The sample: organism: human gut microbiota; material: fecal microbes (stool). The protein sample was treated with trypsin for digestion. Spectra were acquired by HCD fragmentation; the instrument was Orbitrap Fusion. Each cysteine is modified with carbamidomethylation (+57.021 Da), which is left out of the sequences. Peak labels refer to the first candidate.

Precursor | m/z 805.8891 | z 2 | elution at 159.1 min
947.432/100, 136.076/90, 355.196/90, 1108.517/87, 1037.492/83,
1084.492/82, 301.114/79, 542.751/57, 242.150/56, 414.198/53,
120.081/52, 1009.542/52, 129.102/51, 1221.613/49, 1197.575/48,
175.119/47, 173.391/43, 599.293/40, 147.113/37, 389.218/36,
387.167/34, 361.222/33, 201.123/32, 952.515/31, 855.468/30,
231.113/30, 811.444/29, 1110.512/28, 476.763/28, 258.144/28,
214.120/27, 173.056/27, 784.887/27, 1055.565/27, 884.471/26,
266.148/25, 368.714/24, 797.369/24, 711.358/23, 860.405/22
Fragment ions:
- 175.119: y1 +R
- 599.293: y4 +YNF
- 860.405: y6 +FN
- 947.432: y7 +S
- 1084.492: y8 +H
- 542.751: y8++
- 1197.575: y9 +L
- 173.056: b1 +[+43.0058]-E
- 301.114: b2 +Q
- 414.198: b3 +L
- 711.358: y11-NH3++
- 797.369: parent-NH3++
- 242.150: int QL
- 120.081: immonium F
- 136.076: immonium Y
Peptide matches:
- [+43.0058]-EQLLHSFNYNFR, 90%
Modifications: carbamylation on the N-terminus; Calculated monoisotopic mass: 1609.7637 Da; Mass error: -0.1 ppm; Explained intensity: 45%; Backbone bonds with an ion: 8 of 11; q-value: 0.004; Order not fixed by the main ion series: F7-N8, Y9-F11